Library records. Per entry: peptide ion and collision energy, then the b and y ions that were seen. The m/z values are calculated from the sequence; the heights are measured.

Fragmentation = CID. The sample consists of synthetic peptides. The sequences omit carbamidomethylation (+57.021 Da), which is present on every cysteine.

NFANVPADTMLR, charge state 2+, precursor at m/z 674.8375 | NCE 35
<pre>
1. [262.1186,62] = b(2)+
2. [288.2030,8] = y(2)+
3. [333.1557,66] = b(3)+
4. [402.2076,7] = y(7)++
5. [419.2435,14] = y(3)+
6. [447.1987,59] = b(4)+
7. [451.7419,1] = y(8)++
8. [520.2912,15] = y(4)+
9. [544.2819,32] = y(10)++
10. [546.2671,502] = b(5)+
11. [617.8161,18] = y(11)++
12. [635.3181,17] = y(5)+
13. [643.3198,26] = b(6)+
14. [706.3552,11] = y(6)+
15. [714.3569,5] = b(7)+
16. [803.4080,999] = y(7)+
17. [829.3839,9] = b(8)+
18. [902.4764,101] = y(8)+
19. [930.4316,7] = b(9)+
20. [1016.5193,150] = y(9)+
21. [1061.4720,4] = b(10)+
22. [1087.5564,148] = y(10)+
23. [1174.5562,15] = b(11)+
</pre>

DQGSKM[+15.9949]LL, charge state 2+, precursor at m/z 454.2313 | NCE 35
<pre>
1. [132.1019,49] = y(1)+
2. [244.0928,333] = b(2)+
3. [245.1860,123] = y(2)+
4. [301.1143,52] = b(3)+
5. [304.1778,1] = y(5)++
6. [332.1420,34] = b(6)++
7. [388.1463,128] = b(4)+
8. [388.6840,604] = b(7)++
9. [392.2214,44] = y(3)+
10. [396.7178,111] = y(7)++
11. [516.2413,39] = b(5)+
12. [520.3163,71] = y(4)+
13. [607.3484,115] = y(5)+
14. [663.2767,227] = b(6)+
15. [664.3698,999] = y(6)+
16. [776.3607,451] = b(7)+
17. [792.4284,7] = y(7)+
</pre>

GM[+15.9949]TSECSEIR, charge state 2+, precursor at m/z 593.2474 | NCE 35
<pre>
1. [175.1190,78] = y(1)+
2. [205.0641,232] = b(2)+
3. [288.2030,232] = y(2)+
4. [306.1118,190] = b(3)+
5. [393.1439,68] = b(4)+
6. [397.1791,7] = y(6)++
7. [417.2456,128] = y(3)+
8. [491.2189,119] = y(8)++
9. [504.2776,442] = y(4)+
10. [522.1865,158] = b(5)+
11. [564.7366,148] = y(9)++
12. [664.3083,696] = y(5)+
13. [682.2171,63] = b(6)+
14. [769.2491,36] = b(7)+
15. [793.3509,444] = y(6)+
16. [880.3829,725] = y(7)+
17. [898.2917,126] = b(8)+
18. [981.4306,999] = y(8)+
19. [1011.3758,184] = b(9)+
</pre>

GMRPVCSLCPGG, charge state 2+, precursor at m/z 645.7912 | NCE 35
<pre>
1. [189.0692,7] = b(2)+
2. [230.1135,311] = y(3)+
3. [345.1703,72] = b(3)+
4. [351.1647,11] = b(6)++
5. [390.1442,190] = y(4)+
6. [442.2231,30] = b(4)+
7. [451.2228,18] = b(8)++
8. [503.2282,111] = y(5)+
9. [531.2381,159] = b(9)++
10. [541.2915,82] = b(5)+
11. [551.7603,46] = y(10)++
12. [579.7645,140] = b(10)++
13. [590.2603,51] = y(6)+
14. [608.2752,280] = b(11)++
15. [617.2805,243] = y(11)++
16. [701.3221,79] = b(6)+
17. [750.2909,48] = y(7)+
18. [788.3542,44] = b(7)+
19. [849.3593,8] = y(8)+
20. [901.4382,340] = b(8)+
21. [946.4121,120] = y(9)+
22. [1061.4689,999] = b(9)+
23. [1102.5132,14] = y(10)+
24. [1158.5217,15] = b(10)+
</pre>

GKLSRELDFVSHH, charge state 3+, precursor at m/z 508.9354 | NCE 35
<pre>
1. [156.0768,51] = y(1)+
2. [186.1237,60] = b(2)+
3. [190.5875,1] = y(3)++
4. [240.1217,3] = y(4)++
5. [271.6741,4] = b(5)++
6. [293.1357,7] = y(2)+
7. [299.2078,27] = b(3)+
8. [313.6559,35] = y(5)++
9. [336.1954,9] = b(6)++
10. [371.1694,16] = y(6)++
11. [380.1677,67] = y(3)+
12. [386.2398,6] = b(4)+
13. [392.7374,39] = b(7)++
14. [427.7114,11] = y(7)++
15. [450.2509,211] = b(8)++
16. [479.2361,56] = y(4)+
17. [492.2327,12] = y(8)++
18. [523.7851,56] = b(9)++
19. [542.3409,5] = b(5)+
20. [570.2833,21] = y(9)++
21. [573.3193,50] = b(10)++
22. [613.7993,173] = y(10)++
23. [616.8353,24] = b(11)++
24. [626.3045,124] = y(5)+
25. [670.3413,999] = y(11)++
26. [671.3835,257] = b(6)+
27. [685.3647,319] = b(12)++
28. [734.3888,1] = y(12)++
29. [741.3315,54] = y(6)+
30. [784.4676,14] = b(7)+
31. [854.4155,4] = y(7)+
32. [899.4945,28] = b(8)+
33. [983.4581,2] = y(8)+
34. [1046.5629,7] = b(9)+
35. [1145.6313,7] = b(10)+
36. [1232.6633,7] = b(11)+
</pre>

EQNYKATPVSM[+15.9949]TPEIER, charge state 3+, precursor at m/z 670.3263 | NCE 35
<pre>
1. [209.1264,1] = y(3)++
2. [258.1085,19] = b(2)+
3. [304.1616,33] = y(2)+
4. [322.1741,125] = y(5)++
5. [372.1514,7] = b(3)+
6. [372.6980,50] = y(6)++
7. [417.2456,40] = y(3)+
8. [418.2009,10] = b(7)++
9. [446.2157,42] = y(7)++
10. [466.7273,9] = b(8)++
11. [489.7317,250] = y(8)++
12. [516.2615,48] = b(9)++
13. [535.2147,19] = b(4)+
14. [539.2659,9] = y(9)++
15. [546.2882,52] = y(4)+
16. [559.7775,37] = b(10)++
17. [587.7922,704] = y(10)++
18. [633.2952,95] = b(11)++
19. [638.3161,133] = y(11)++
20. [643.3409,999] = y(5)+
21. [683.8190,81] = b(12)++
22. [734.3468,18] = b(6)+
23. [737.8821,130] = y(13)++
24. [744.3887,290] = y(6)+
25. [796.8667,19] = b(14)++
26. [819.4138,83] = y(14)++
27. [835.3945,143] = b(7)+
28. [853.4087,22] = b(15)++
29. [876.4352,268] = y(15)++
30. [891.4241,118] = y(7)+
31. [917.9300,30] = b(16)++
32. [932.4472,8] = b(8)+
33. [940.4645,2] = y(16)++
34. [978.4561,257] = y(8)+
35. [1031.5156,92] = b(9)+
36. [1077.5245,20] = y(9)+
37. [1118.5476,16] = b(10)+
38. [1174.5773,23] = y(10)+
39. [1265.5830,5] = b(11)+
40. [1366.6307,10] = b(12)+
</pre>

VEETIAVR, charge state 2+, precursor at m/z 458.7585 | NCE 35
<pre>
1. [175.1190,75] = y(1)+
2. [229.1183,459] = b(2)+
3. [274.1874,78] = y(2)+
4. [280.1818,3] = y(5)++
5. [344.7030,54] = y(6)++
6. [345.2245,310] = y(3)+
7. [358.1609,106] = b(3)+
8. [409.2243,43] = y(7)++
9. [459.2086,1] = b(4)+
10. [559.3562,226] = y(5)+
11. [572.2926,108] = b(5)+
12. [643.3297,25] = b(6)+
13. [688.3988,999] = y(6)+
14. [742.3981,18] = b(7)+
15. [817.4414,60] = y(7)+
</pre>

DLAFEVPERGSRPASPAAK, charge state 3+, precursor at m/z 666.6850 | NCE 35
<pre>
1. [218.1499,16] = y(2)+
2. [229.1183,154] = b(2)+
3. [237.1396,1] = y(5)++
4. [289.1870,4] = y(3)+
5. [300.1554,108] = b(3)+
6. [321.1845,5] = y(7)++
7. [386.2398,27] = y(4)+
8. [399.2350,5] = y(8)++
9. [442.7511,10] = y(9)++
10. [447.2238,30] = b(4)+
11. [471.2618,18] = y(10)++
12. [473.2718,8] = y(5)+
13. [529.2693,3] = b(9)++
14. [544.3090,14] = y(6)+
15. [549.3123,319] = y(11)++
16. [576.2664,50] = b(5)+
17. [613.8336,21] = y(12)++
18. [641.3617,121] = y(7)+
19. [662.3600,11] = y(13)++
20. [675.3348,22] = b(6)+
21. [679.3466,65] = b(12)++
22. [711.8942,354] = y(14)++
23. [727.8730,7] = b(13)++
24. [763.3915,12] = b(14)++
25. [772.3876,8] = b(7)+
26. [776.4155,392] = y(15)++
27. [806.9075,79] = b(15)++
28. [849.9497,782] = y(16)++
29. [855.4339,13] = b(16)++
30. [884.4948,6] = y(9)+
31. [885.4683,999] = y(17)++
32. [890.9525,451] = b(17)++
33. [901.4302,17] = b(8)+
34. [926.4710,867] = b(18)++
35. [941.5163,12] = y(10)+
36. [942.0103,12] = y(18)++
37. [1057.5312,7] = b(9)+
38. [1097.6174,3] = y(11)+
39. [1114.5527,3] = b(10)+
40. [1201.5848,1] = b(11)+
41. [1226.6600,1] = y(12)+
</pre>